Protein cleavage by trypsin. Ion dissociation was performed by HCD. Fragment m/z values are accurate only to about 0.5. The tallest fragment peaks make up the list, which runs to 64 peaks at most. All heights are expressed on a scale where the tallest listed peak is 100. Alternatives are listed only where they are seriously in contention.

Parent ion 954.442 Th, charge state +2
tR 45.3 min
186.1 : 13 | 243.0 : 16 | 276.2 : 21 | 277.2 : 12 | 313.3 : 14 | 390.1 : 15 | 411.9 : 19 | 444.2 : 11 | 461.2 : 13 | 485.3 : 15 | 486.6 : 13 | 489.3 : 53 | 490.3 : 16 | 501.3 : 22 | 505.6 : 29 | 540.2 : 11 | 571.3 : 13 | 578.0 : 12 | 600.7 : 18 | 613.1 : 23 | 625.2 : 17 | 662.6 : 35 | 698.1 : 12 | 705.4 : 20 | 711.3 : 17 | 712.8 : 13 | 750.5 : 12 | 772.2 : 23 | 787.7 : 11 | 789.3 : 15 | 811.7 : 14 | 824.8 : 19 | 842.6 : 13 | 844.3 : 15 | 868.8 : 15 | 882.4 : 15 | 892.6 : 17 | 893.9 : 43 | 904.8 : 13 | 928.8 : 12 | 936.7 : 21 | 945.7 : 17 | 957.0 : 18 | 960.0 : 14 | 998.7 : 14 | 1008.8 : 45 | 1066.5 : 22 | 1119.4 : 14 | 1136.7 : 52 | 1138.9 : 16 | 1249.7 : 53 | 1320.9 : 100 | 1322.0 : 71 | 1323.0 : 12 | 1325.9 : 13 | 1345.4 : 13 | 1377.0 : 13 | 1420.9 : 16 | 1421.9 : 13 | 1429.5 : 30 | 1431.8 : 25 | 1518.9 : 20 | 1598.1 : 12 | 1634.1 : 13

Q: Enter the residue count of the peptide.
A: 17 residues in total.

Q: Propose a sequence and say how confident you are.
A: M[+15.9949]QNVVALQDSTSEEGQR (very high, 99%)

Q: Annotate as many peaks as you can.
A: 276.2 (b2); 390.1 (b3); 461.2 (a4); 489.3 (y4 or b4); 571.3 (b5-NH3); 705.4 (y6); 882.4 (b8-H2O); 945.7 (p-H2O(2+)); 998.7 (b9-NH3); 1008.8 (y9); 1136.7 (y10); 1249.7 (y11); 1320.9 (y12); 1322.0 (y12 13C); 1518.9 (y14)

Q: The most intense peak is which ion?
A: Peak m/z 1320.9 -> y12: the last 12 residues (ALQDSTSEEGQR), charge 1+.

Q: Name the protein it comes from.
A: Catalase (DR_A0146, Q9RZ07), residues 145 to 161.

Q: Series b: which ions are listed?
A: b2 and b3.

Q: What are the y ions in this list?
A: y6, y9, y10, y11, y12 and y14.